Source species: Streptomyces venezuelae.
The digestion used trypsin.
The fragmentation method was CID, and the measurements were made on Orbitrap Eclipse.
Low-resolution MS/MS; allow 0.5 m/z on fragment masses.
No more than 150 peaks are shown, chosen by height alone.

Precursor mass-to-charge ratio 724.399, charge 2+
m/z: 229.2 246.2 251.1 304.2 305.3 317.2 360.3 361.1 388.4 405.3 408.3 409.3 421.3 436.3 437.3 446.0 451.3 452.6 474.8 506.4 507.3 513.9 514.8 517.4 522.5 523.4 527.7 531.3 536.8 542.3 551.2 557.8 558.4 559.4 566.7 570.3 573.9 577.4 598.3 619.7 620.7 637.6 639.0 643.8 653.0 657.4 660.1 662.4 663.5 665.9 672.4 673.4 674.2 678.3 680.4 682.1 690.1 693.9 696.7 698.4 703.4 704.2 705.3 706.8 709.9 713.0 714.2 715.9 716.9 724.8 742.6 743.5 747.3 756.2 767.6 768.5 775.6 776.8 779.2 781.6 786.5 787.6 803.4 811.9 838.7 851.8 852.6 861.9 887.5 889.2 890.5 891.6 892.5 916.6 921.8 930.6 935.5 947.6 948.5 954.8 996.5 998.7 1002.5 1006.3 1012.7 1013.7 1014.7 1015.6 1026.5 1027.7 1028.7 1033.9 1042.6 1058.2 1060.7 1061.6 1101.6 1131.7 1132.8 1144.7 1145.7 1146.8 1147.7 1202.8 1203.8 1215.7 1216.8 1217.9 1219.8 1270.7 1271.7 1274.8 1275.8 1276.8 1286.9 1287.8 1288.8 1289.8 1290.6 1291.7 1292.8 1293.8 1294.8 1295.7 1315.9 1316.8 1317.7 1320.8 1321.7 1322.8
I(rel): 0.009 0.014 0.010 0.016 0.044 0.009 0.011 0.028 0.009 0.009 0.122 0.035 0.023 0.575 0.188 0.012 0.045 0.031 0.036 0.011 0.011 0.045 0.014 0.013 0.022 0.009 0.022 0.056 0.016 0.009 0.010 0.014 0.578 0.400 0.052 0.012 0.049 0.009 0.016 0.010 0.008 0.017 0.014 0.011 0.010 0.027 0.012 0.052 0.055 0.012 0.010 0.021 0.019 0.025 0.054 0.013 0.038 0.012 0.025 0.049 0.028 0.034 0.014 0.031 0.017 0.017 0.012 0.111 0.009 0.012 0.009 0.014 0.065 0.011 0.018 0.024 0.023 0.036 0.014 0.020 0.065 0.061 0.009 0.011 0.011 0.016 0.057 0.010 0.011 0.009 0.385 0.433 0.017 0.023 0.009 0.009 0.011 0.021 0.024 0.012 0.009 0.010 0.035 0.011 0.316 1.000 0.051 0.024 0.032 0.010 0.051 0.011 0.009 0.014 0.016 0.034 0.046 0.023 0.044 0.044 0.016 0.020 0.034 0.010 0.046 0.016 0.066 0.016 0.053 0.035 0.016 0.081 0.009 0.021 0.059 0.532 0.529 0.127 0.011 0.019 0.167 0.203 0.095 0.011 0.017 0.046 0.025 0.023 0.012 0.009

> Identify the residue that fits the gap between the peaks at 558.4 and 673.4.
The two peaks differ by 115.0; this matches aspartate (D), residue mass 115.0.

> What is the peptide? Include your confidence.
[+304.2071]-MPELDGLAAAR
Chance of being right: 0.99

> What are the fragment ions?
558.4: y6 | 673.4: y7 | 786.5: y8 | 1012.7: y10 | 436.3: b1 | 662.4: b3 | 775.6: b4 | 890.5: b5 | 947.6: b6 | 1131.7: b8 | 768.5: y8-H2O | 408.3: a1 | 437.3: b1+i

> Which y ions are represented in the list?
y6, y7, y8 and y10.

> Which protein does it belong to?
DNA-binding response regulator (DEJ46_27755, A0A5P2B258), residues 58 to 68.

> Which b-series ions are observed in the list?
b1, b3, b4, b5, b6 and b8.